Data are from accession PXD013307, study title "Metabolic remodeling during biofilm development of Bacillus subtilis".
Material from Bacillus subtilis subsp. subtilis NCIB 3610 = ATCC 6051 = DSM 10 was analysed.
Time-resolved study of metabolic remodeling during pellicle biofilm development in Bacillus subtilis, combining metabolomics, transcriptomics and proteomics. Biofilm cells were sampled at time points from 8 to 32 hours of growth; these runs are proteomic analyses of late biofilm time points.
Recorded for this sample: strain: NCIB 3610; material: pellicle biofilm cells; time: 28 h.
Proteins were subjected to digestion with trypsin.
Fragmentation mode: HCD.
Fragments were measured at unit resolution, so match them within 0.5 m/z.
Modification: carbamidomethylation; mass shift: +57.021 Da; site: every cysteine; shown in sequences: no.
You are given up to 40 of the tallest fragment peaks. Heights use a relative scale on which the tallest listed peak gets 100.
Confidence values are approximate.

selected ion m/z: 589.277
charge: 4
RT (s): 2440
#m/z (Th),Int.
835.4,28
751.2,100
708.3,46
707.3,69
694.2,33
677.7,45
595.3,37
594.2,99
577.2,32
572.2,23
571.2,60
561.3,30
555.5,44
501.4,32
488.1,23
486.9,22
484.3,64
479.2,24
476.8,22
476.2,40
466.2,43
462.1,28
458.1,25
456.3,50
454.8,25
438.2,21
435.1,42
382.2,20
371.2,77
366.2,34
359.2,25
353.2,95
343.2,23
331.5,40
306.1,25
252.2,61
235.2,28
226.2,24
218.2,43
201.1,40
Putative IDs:
  NHNIDLFFEDHHGNAMMIAK [99%]
Elemental formula: C103H152N30O30S2 | Calculated mass: 2353.0732 Da | Backbone bonds with an ion: 12 of 19 | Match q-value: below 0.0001 | Protein match: Putative nucleotidase YqfW (yqfW, P54480) | Position in protein: 127-146 | Measured neutral mass: 2353.079 Da
Peak assignments: 218.2 [y2], 331.5 [y3], 835.4 [y8], 486.9 [y9^2+], 555.5 [y10^2+], 677.7 [y12^2+], 751.2 [y13^2+], 252.2 [b2], 366.2 [b3], 479.2 [b4], 594.2 [b5], 707.3 [b6], 235.2 [b2-17], 501.4 [b8^2+ or y13^3+], 595.3 [b5 isotope]